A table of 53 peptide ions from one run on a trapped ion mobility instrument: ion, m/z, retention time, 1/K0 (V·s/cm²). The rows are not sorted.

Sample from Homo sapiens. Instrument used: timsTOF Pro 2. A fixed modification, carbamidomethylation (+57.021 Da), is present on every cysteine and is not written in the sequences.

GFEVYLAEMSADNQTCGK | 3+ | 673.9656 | 78.5 min | 0.938
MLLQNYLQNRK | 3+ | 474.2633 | 77.2 min | 0.791
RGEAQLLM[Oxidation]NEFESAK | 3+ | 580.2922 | 57.6 min | 0.889
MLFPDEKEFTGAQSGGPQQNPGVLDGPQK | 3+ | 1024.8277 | 72.9 min | 1.057
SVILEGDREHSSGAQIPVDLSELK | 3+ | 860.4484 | 72.0 min | 1.037
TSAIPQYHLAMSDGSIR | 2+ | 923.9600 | 61.7 min | 1.148
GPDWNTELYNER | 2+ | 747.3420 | 59.6 min | 1.026
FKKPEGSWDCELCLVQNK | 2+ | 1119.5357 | 60.5 min | 1.246
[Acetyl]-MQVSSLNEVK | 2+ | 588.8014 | 65.5 min | 0.964
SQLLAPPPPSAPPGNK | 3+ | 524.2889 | 55.0 min | 0.763
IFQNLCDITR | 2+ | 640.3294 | 64.7 min | 0.969
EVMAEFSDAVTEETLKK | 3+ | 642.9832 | 69.4 min | 0.902
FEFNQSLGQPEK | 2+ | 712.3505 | 58.6 min | 1.011
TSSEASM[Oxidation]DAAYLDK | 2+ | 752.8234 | 41.5 min | 1.036
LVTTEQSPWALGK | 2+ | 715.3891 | 63.0 min | 1.012
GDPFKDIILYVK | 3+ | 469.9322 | 82.1 min | 0.775
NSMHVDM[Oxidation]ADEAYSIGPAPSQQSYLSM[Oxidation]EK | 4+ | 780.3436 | 65.3 min | 1.010
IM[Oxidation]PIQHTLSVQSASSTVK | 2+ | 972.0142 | 53.3 min | 1.171
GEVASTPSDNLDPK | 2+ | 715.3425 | 41.9 min | 1.005
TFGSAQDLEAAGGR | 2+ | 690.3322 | 50.6 min | 0.952
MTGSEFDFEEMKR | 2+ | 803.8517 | 58.4 min | 1.076
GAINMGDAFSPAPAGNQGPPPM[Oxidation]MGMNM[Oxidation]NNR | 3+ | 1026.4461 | 71.8 min | 1.046
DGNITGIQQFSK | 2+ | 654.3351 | 56.9 min | 0.974
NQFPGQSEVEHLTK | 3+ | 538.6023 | 56.4 min | 0.857
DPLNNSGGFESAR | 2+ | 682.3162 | 47.7 min | 0.987
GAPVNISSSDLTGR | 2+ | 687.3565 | 56.2 min | 0.993
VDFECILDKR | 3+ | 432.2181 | 63.7 min | 0.757
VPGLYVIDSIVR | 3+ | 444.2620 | 88.1 min | 0.767
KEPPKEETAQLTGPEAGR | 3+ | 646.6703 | 31.4 min | 0.913
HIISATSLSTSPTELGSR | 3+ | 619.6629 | 58.1 min | 0.950
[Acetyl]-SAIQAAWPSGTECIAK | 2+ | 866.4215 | 78.7 min | 1.127
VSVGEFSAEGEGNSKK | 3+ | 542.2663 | 40.4 min | 0.878
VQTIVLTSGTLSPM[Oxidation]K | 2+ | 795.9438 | 63.7 min | 1.085
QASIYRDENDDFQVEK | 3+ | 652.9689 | 49.4 min | 0.898
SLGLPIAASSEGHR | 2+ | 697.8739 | 54.4 min | 1.065
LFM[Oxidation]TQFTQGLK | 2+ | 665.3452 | 65.9 min | 0.988
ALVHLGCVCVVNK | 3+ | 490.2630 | 57.4 min | 0.801
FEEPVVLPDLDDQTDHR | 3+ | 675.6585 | 74.8 min | 0.927
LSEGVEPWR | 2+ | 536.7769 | 54.2 min | 0.878
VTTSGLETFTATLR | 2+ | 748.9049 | 73.3 min | 1.028
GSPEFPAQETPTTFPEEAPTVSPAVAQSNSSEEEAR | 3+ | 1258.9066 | 76.5 min | 1.169
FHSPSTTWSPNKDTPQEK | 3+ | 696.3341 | 40.1 min | 0.916
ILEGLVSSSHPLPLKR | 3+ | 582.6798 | 62.2 min | 0.895
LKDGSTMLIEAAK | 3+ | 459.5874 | 49.9 min | 0.838
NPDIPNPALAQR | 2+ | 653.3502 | 54.6 min | 0.974
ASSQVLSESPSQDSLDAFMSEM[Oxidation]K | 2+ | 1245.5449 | 76.5 min | 1.313
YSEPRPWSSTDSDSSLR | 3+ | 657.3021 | 50.6 min | 0.900
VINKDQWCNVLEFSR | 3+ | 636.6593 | 70.8 min | 0.863
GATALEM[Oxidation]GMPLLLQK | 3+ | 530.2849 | 79.2 min | 0.838
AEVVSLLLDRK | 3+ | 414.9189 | 64.6 min | 0.785
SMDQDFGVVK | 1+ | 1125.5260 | 54.3 min | 1.421
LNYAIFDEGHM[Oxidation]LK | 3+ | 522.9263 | 62.5 min | 0.865
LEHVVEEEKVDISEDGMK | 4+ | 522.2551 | 53.1 min | 0.881